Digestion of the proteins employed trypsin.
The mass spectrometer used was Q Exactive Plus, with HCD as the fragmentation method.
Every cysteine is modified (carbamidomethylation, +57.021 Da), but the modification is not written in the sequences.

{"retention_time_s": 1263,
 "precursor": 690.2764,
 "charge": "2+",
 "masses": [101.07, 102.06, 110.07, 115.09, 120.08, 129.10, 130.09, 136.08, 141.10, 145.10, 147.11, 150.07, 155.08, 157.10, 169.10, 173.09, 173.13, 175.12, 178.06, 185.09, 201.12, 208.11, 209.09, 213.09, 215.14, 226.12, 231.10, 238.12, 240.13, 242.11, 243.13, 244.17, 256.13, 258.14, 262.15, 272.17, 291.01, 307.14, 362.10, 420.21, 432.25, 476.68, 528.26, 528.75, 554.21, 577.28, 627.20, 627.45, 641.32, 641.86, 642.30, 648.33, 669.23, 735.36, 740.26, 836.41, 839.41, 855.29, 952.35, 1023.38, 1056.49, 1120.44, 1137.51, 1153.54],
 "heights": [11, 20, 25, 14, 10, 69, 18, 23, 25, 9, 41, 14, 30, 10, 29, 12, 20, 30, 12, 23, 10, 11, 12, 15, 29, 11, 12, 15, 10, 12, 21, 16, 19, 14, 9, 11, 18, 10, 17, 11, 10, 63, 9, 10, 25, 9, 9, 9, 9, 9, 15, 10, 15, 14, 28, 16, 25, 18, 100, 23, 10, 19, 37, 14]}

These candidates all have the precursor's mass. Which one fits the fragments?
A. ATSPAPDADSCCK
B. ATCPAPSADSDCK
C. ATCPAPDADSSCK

ATSPAPDADSCCK, option A. Counting the matched b and y ions gives 11 for A, 3 for B and 3 for C.

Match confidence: good, 90%
Annotated peaks:
147.11 → y1+
307.14 → y2+
554.21 → y4+
669.23 → y5+
740.26 → y6+
855.29 → y7+
952.35 → y8+
476.68 → y8++
1023.38 → y9+
1120.44 → y10+
173.09 → b2+
129.10 → y1-H2O+
130.09 → y1-NH3+
155.08 → b2-H2O+
242.11 → b3-H2O+
145.10 → a2+
238.12 → int. SPA-H2O
256.13 → int. SPA